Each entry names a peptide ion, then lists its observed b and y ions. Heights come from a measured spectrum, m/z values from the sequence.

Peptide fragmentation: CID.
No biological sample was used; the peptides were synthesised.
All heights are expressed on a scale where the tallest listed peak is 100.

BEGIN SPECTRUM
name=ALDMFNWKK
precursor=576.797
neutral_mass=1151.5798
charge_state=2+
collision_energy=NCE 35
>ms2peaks
m/z 185.128 rel 14 ann b2
m/z 275.208 rel 7 ann y2
m/z 288.169 rel 2 ann y4^2+
m/z 300.155 rel 31 ann b3
m/z 427.223 rel 29 ann y6^2+
m/z 431.196 rel 27 ann b4
m/z 461.287 rel 13 ann y3
m/z 484.737 rel 68 ann y7^2+
m/z 503.744 rel 4 ann b8^2+
m/z 541.279 rel 33 ann y8^2+
m/z 692.307 rel 6 ann b6
m/z 722.398 rel 49 ann y5
m/z 853.439 rel 48 ann y6
m/z 878.387 rel 14 ann b7
m/z 968.466 rel 100 ann y7
m/z 1006.482 rel 8 ann b8
END SPECTRUM

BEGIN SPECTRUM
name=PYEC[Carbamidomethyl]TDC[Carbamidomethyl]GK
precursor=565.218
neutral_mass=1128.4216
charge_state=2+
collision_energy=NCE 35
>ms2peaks
m/z 204.134 rel 4 ann y2
m/z 261.123 rel 25 ann b2
m/z 290.623 rel 4 ann y5^2+
m/z 364.165 rel 16 ann y3
m/z 390.166 rel 20 ann b3
m/z 435.160 rel 2 ann y7^2+
m/z 479.192 rel 4 ann y4
m/z 516.692 rel 17 ann y8^2+
m/z 550.197 rel 23 ann b4
m/z 580.240 rel 14 ann y5
m/z 740.270 rel 50 ann y6
m/z 766.271 rel 7 ann b6
m/z 869.313 rel 100 ann y7
m/z 926.302 rel 4 ann b7
m/z 983.323 rel 3 ann b8
m/z 1032.376 rel 27 ann y8
END SPECTRUM

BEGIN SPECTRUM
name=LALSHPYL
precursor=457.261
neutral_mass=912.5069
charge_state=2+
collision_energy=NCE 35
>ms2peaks
m/z 185.128 rel 34 ann b2
m/z 295.165 rel 1 ann y2
m/z 298.213 rel 5 ann b3
m/z 365.200 rel 8 ann y6^2+
m/z 385.245 rel 1 ann b4
m/z 392.218 rel 24 ann y3
m/z 400.719 rel 2 ann y7^2+
m/z 522.303 rel 10 ann b5
m/z 529.277 rel 3 ann y4
m/z 616.309 rel 25 ann y5
m/z 729.393 rel 100 ann y6
m/z 782.420 rel 9 ann b7
m/z 800.430 rel 14 ann y7
END SPECTRUM

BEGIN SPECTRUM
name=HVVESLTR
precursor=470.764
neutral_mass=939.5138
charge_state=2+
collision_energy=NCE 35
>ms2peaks
m/z 175.119 rel 1 ann y1
m/z 237.135 rel 41 ann b2
m/z 238.645 rel 4 ann y4^2+
m/z 336.203 rel 4 ann b3
m/z 465.246 rel 2 ann b4
m/z 476.283 rel 4 ann y4
m/z 605.325 rel 13 ann y5
m/z 704.394 rel 100 ann y6
m/z 803.462 rel 18 ann y7
END SPECTRUM

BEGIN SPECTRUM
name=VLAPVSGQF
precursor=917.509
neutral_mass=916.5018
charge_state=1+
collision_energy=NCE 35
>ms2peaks
m/z 284.197 rel 1 ann b3
m/z 381.250 rel 1 ann b4
m/z 438.198 rel 3 ann y4
m/z 480.318 rel 6 ann b5
m/z 567.350 rel 4 ann b6
m/z 624.372 rel 4 ann b7
m/z 634.320 rel 100 ann y6
m/z 705.357 rel 39 ann y7
m/z 752.430 rel 27 ann b8
END SPECTRUM

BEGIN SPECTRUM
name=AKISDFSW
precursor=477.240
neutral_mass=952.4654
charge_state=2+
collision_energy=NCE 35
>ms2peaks
m/z 200.139 rel 27 ann b2
m/z 205.097 rel 56 ann y1
m/z 292.129 rel 40 ann y2
m/z 313.223 rel 9 ann b3
m/z 375.195 rel 4 ann b7^2+
m/z 400.255 rel 32 ann b4
m/z 439.198 rel 24 ann y3
m/z 441.721 rel 2 ann y7^2+
m/z 515.282 rel 29 ann b5
m/z 554.225 rel 25 ann y4
m/z 641.257 rel 13 ann y5
m/z 662.351 rel 37 ann b6
m/z 749.383 rel 100 ann b7
m/z 754.341 rel 56 ann y6
END SPECTRUM

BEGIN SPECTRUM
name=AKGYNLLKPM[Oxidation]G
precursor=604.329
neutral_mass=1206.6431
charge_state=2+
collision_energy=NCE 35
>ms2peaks
m/z 200.139 rel 12 ann b2
m/z 223.075 rel 5 ann y2
m/z 257.161 rel 2 ann b3
m/z 320.127 rel 79 ann y3
m/z 380.721 rel 4 ann b7^2+
m/z 394.720 rel 2 ann y7^2+
m/z 420.224 rel 13 ann b4
m/z 444.769 rel 6 ann b8^2+
m/z 448.222 rel 59 ann y4
m/z 476.252 rel 5 ann y8^2+
m/z 493.295 rel 7 ann b9^2+
m/z 504.763 rel 5 ann y9^2+
m/z 534.267 rel 26 ann b5
m/z 561.307 rel 69 ann y5
m/z 566.813 rel 12 ann b10^2+
m/z 568.810 rel 59 ann y10^2+
m/z 647.351 rel 14 ann b6
m/z 674.391 rel 25 ann y6
m/z 760.435 rel 55 ann b7
m/z 788.433 rel 59 ann y7
m/z 888.530 rel 93 ann b8
m/z 951.497 rel 20 ann y8
m/z 985.583 rel 3 ann b9
m/z 1008.518 rel 100 ann y9
m/z 1132.618 rel 1 ann b10
END SPECTRUM

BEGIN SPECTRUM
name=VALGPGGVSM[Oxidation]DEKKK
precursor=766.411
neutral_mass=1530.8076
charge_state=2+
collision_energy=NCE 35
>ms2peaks
m/z 275.208 rel 6 ann y2
m/z 403.303 rel 12 ann y3
m/z 519.268 rel 6 ann y9^2+
m/z 532.345 rel 31 ann y4
m/z 552.314 rel 6 ann b7
m/z 596.306 rel 94 ann y11^2+
m/z 624.816 rel 88 ann y12^2+
m/z 647.372 rel 6 ann y5
m/z 651.382 rel 25 ann b8
m/z 681.358 rel 100 ann y13^2+
m/z 693.358 rel 38 ann b14^2+
m/z 716.877 rel 50 ann y14^2+
m/z 738.414 rel 38 ann b9
m/z 794.408 rel 6 ann y6
m/z 881.440 rel 50 ann y7
m/z 980.508 rel 12 ann y8
m/z 1000.477 rel 19 ann b11
m/z 1037.530 rel 19 ann y9
m/z 1094.551 rel 12 ann y10
m/z 1129.519 rel 12 ann b12
m/z 1191.604 rel 44 ann y11
m/z 1248.625 rel 25 ann y12
m/z 1257.614 rel 19 ann b13
m/z 1385.709 rel 12 ann b14
END SPECTRUM

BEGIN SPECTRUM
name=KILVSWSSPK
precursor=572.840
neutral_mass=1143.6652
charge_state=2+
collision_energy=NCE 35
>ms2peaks
m/z 242.186 rel 13 ann b2
m/z 244.166 rel 16 ann y2
m/z 271.189 rel 3 ann b5^2+
m/z 331.198 rel 13 ann y3
m/z 355.270 rel 13 ann b3
m/z 395.708 rel 10 ann y7^2+
m/z 407.745 rel 10 ann b7^2+
m/z 418.230 rel 10 ann y4
m/z 451.261 rel 6 ann b8^2+
m/z 452.250 rel 6 ann y8^2+
m/z 454.339 rel 19 ann b4
m/z 499.787 rel 26 ann b9^2+
m/z 508.792 rel 29 ann y9^2+
m/z 541.371 rel 71 ann b5
m/z 604.309 rel 16 ann y5
m/z 691.341 rel 52 ann y6
m/z 727.450 rel 6 ann b6
m/z 790.409 rel 42 ann y7
m/z 814.482 rel 6 ann b7
m/z 901.514 rel 19 ann b8
m/z 903.493 rel 100 ann y8
m/z 998.567 rel 29 ann b9
m/z 1016.578 rel 77 ann y9
END SPECTRUM

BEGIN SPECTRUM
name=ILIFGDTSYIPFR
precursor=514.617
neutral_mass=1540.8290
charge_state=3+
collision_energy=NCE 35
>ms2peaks
m/z 227.175 rel 69 ann b2
m/z 340.259 rel 15 ann b3
m/z 419.240 rel 38 ann y3
m/z 487.328 rel 15 ann b4
m/z 499.751 rel 15 ann y8^2+
m/z 532.324 rel 8 ann y4
m/z 601.796 rel 23 ann y10^2+
m/z 658.338 rel 100 ann y11^2+
m/z 659.376 rel 77 ann b6
m/z 714.880 rel 8 ann y12^2+
END SPECTRUM

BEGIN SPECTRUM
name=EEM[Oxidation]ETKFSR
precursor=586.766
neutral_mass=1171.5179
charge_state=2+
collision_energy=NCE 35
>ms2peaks
m/z 262.151 rel 33 ann y2
m/z 409.219 rel 89 ann y3
m/z 457.724 rel 100 ann y7^2+
m/z 522.245 rel 44 ann y8^2+
m/z 537.314 rel 67 ann y4
m/z 638.362 rel 56 ann y5
m/z 767.405 rel 33 ann y6
END SPECTRUM

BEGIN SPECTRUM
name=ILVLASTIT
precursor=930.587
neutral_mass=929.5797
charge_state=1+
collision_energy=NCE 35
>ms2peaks
m/z 439.328 rel 4 ann b4
m/z 510.365 rel 15 ann b5
m/z 597.397 rel 4 ann b6
m/z 605.350 rel 4 ann y6
m/z 698.445 rel 40 ann b7
m/z 704.419 rel 6 ann y7
m/z 811.529 rel 100 ann b8
m/z 817.503 rel 8 ann y8
END SPECTRUM

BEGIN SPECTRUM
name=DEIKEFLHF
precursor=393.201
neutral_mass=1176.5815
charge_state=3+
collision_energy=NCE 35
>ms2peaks
m/z 166.086 rel 8 ann y1
m/z 245.077 rel 33 ann b2
m/z 282.152 rel 5 ann y4^2+
m/z 303.145 rel 3 ann y2
m/z 308.153 rel 5 ann b5^2+
m/z 346.674 rel 2 ann y5^2+
m/z 358.161 rel 6 ann b3
m/z 381.687 rel 29 ann b6^2+
m/z 410.721 rel 14 ann y6^2+
m/z 416.229 rel 9 ann y3
m/z 467.263 rel 100 ann y7^2+
m/z 486.256 rel 1 ann b4
m/z 506.759 rel 14 ann b8^2+
m/z 531.785 rel 2 ann y8^2+
m/z 563.298 rel 6 ann y4
m/z 692.340 rel 4 ann y5
END SPECTRUM

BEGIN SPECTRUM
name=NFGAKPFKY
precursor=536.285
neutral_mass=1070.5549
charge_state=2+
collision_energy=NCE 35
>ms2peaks
m/z 182.081 rel 8 ann y1
m/z 262.119 rel 32 ann b2
m/z 310.176 rel 10 ann y2
m/z 319.140 rel 22 ann b3
m/z 390.177 rel 15 ann b4
m/z 405.729 rel 14 ann y7^2+
m/z 445.748 rel 12 ann b8^2+
m/z 457.245 rel 2 ann y3
m/z 479.263 rel 43 ann y8^2+
m/z 518.272 rel 18 ann b5
m/z 554.297 rel 31 ann y4
m/z 682.392 rel 15 ann y5
m/z 753.429 rel 10 ann y6
m/z 762.393 rel 15 ann b7
m/z 810.451 rel 100 ann y7
m/z 890.488 rel 12 ann b8
m/z 957.519 rel 1 ann y8
END SPECTRUM